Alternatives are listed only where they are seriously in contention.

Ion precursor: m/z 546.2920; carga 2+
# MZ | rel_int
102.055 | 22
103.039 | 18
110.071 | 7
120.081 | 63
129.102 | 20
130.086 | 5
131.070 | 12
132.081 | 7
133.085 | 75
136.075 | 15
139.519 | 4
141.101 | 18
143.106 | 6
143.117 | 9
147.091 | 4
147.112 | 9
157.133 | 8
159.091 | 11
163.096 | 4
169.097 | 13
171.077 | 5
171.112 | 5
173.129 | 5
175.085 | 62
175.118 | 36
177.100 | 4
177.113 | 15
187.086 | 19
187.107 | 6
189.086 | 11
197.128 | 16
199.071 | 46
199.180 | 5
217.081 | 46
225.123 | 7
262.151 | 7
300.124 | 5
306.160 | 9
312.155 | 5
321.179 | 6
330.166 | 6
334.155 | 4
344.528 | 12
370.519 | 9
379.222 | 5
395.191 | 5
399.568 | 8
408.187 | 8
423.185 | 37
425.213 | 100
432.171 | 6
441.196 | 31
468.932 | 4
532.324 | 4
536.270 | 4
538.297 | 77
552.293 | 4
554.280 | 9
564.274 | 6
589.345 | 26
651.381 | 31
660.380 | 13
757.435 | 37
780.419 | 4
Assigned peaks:
imm. E: 102.055
imm. Y: 136.075
y1: 175.118
a2: 197.128
b2: 225.123
y2: 262.151
b3: 312.155
int. LSE: 330.166
y3-NH3: 408.187
b4-H2O: 423.185
y3: 425.213
b4: 441.196
b5-H2O: 536.270
y4: 538.297
b5: 554.280
y5: 651.381
y6: 780.419
Top hit: [Gln->pyro-Glu]-QLSELIYSR
Match confidence: 99%
Other contenders: nothing close
Calculated mass: 1090.5659 Da | Matched intensity: 38% | Bond coverage: 7 of 8 | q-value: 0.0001 | From protein: Methionine--tRNA ligase (metG, P00959) | Location: 105-113 | Measured neutral mass: 1090.569 Da | Stretches of unproven order: Q1-L2

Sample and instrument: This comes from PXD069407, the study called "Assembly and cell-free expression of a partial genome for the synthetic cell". The sample: material: cell-free expression reaction (PURE system); time: 16 h at 37 °C; extract: tryptic digest. Protein cleavage by trypsin. Acquisition was done on Q Exactive.